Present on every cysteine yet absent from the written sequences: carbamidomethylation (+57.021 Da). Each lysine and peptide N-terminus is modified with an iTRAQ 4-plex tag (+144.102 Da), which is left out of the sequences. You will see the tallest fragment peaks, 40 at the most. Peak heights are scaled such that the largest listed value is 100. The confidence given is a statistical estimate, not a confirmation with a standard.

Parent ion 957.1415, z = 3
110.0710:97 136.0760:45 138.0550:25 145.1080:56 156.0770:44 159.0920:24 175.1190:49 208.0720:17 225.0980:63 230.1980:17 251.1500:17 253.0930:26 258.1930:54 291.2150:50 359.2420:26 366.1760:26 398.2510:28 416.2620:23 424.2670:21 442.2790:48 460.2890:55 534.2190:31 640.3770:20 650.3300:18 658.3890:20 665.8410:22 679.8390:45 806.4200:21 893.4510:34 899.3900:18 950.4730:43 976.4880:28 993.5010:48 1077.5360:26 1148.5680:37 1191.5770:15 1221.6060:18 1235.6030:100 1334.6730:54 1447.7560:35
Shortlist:
1. LTTPTYGDLN[Deamidated]HLVSATM[Oxidation]SGVTTCLR - good, 85%
PTMs: deamidation on N10 and oxidation on M17
Chemical formula: C119[13C]3H201N32[15N]O42S2
Calculated mass: 2868.4119 Da
Mass error: -3.2 ppm
Intensity explained: 77%
Cleavages seen: 11 of 24
Neutral mass: 2868.403 Da
Ions assigned:
* 175.1190 = y1+
* 650.3300 = y5+
* 806.4200 = y7+
* 893.4510 = y8+
* 258.1930 = b1+
* 359.2420 = b2+
* 460.2890 = b3+
* 658.3890 = b5+
* 993.5010 = b8+
* 1221.6060 = b10+
* 679.8390 = b11++
* 976.4880 = y9-CH4SO+
* 1077.5360 = y10-CH4SO+
* 1148.5680 = y11-CH4SO+
* 1235.6030 = y12-CH4SO+
* 1334.6730 = y13-CH4SO+
* 1447.7560 = y14-CH4SO+
* 442.2790 = b3-H2O+
* 640.3770 = b5-H2O+
* 230.1980 = a1+
* 225.0980 = int(N[Deamidated]H-CO)
* 251.1500 = int(HL)
* 253.0930 = int(N[Deamidated]H)
* 366.1760 = int(LN[Deamidated]H)
* 534.2190 = int(PTYGD)
* 110.0710 = immonium H
* 136.0760 = immonium Y
* 145.1080 = tag ion

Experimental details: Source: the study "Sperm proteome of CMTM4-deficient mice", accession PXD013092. Sample organism: Mus musculus. Experimental condition: material: sperm; itraq mix: Cmtm4 knockout and wild type. The digestion used trypsin. Recorded on Q Exactive.